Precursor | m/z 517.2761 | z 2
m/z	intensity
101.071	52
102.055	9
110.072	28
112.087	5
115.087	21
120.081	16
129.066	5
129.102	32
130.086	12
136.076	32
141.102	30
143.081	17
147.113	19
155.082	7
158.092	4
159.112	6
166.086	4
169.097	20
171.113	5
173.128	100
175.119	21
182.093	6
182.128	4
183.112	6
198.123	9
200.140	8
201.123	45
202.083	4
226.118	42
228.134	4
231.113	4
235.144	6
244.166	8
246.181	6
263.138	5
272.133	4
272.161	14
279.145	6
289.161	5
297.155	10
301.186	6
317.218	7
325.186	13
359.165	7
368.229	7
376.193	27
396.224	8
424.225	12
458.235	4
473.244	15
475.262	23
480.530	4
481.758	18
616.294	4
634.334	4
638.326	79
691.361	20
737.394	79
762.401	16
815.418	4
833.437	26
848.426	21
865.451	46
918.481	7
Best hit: SLAAGTTDAVK
Conf.: good
Mods: none
Theoretical neutral mass: 1032.5451 Da
Error: -7.2 ppm
Share of listed intensity explained: 30%
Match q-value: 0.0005
Protein match: RE04047p (Q9VXA9, Q9VXA9)
Position in protein: 206-216
Observed mass: 1032.538 Da
Ions assigned: 129.102: y1-H2O, 130.086: y1-NH3, 147.113: y1, 173.128: a2, 183.112: b2-H2O, 201.123: b2, 244.166: a3, 246.181: y2, 272.161: b3, 317.218: y3, 325.186: b4-H2O, 634.334: y6, 691.361: y7, 762.401: y8, 815.418: y9-H2O, 833.437: y9

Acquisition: Organism of origin: Drosophila melanogaster. Proteins were subjected to digestion with trypsin. These are HCD spectra acquired on Q Exactive.